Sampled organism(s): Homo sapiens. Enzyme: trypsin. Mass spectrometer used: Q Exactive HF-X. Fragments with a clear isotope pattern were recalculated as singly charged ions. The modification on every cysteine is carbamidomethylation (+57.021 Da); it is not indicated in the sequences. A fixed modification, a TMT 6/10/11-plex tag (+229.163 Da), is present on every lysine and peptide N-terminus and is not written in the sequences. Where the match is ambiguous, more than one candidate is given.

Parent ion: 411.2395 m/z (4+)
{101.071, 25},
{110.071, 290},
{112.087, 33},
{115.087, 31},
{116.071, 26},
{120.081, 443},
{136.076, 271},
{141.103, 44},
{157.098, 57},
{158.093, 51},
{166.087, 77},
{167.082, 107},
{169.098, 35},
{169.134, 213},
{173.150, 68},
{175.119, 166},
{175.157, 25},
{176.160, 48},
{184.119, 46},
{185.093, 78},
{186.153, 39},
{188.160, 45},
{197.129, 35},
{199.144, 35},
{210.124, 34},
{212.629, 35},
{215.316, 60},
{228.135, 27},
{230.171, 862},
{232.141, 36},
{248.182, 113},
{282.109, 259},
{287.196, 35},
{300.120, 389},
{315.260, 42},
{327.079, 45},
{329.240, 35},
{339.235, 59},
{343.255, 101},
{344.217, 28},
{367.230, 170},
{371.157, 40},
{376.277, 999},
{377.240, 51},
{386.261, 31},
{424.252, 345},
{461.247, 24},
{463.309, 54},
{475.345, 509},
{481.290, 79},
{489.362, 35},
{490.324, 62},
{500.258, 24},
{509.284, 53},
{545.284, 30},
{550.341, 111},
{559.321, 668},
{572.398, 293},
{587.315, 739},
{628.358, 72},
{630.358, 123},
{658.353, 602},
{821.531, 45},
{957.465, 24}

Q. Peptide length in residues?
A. 11 amino acid residues.

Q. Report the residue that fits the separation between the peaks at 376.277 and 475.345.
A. A gap of 99.068 fits valine (V), residue mass 99.068.

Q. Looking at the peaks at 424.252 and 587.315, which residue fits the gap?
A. Measured gap 163.063 versus residue mass 163.063: a match to tyrosine (Y).

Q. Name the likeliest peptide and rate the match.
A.
- HGYAPSDLPVK (99%)

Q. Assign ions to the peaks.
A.
376.277  y1
230.171  cleaved tag
587.315  b3
559.321  a3
658.353  b4
475.345  y2
300.120  PSD internal
424.252  b2
572.398  y3
110.071  imm. H
136.076  imm. Y
282.109  PSD-H2O internal
169.134  PV-CO internal
367.230  b1
630.358  a4
167.082  PS-H2O internal
185.093  PS internal
339.235  a1
157.098  PS-CO internal
184.119  b1++
141.103  AP-CO internal
371.157  APSD internal
197.129  PV internal
169.098  AP internal
212.629  b2++
957.465  b7